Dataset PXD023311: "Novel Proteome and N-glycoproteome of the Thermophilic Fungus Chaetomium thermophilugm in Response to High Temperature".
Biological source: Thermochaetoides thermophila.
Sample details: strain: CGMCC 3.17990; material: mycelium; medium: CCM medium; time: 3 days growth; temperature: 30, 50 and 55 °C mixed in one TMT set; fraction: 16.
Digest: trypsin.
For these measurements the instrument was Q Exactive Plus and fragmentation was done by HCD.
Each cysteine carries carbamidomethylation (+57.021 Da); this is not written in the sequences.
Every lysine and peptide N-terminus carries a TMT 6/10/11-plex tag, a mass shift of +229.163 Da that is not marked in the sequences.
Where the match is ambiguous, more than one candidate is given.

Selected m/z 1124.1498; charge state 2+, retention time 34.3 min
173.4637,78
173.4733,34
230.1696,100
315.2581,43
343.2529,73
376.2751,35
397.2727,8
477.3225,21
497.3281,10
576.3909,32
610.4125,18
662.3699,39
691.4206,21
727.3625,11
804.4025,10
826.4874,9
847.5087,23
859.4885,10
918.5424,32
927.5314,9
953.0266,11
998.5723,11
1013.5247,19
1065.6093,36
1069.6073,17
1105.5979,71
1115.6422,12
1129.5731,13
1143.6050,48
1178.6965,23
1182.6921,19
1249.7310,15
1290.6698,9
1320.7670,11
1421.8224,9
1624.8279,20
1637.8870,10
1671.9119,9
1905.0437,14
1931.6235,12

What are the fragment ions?
376.2751 → y1 +K
477.3225 → y2 +T
576.3909 → y3 +V
691.4206 → y4 +D
847.5087 → y6 +GV
918.5424 → y7 +A
1065.6093 → y8 +F
1178.6965 → y9 +I
1249.7310 → y10 +A
1320.7670 → y11 +A
1421.8224 → y12 +T
1637.8870 → y14 +SE
1905.0437 → y17 +PGI
953.0266 → y17++
343.2529 → b1 +L
497.3281 → b3 +PG
610.4125 → b4 +I
826.4874 → b6 +SE
927.5314 → b7 +T
998.5723 → b8 +A
1069.6073 → b9 +A
1182.6921 → b10 +I
1671.9119 → b15
315.2581 → a1
1115.6422 → precursor-NH3++
230.1696 → intact tag

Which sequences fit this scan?
1) LPGISETAAIFAGVDVTK [0.99]

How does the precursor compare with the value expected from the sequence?
Computed m/z 1124.1537, giving -3.4 ppm error.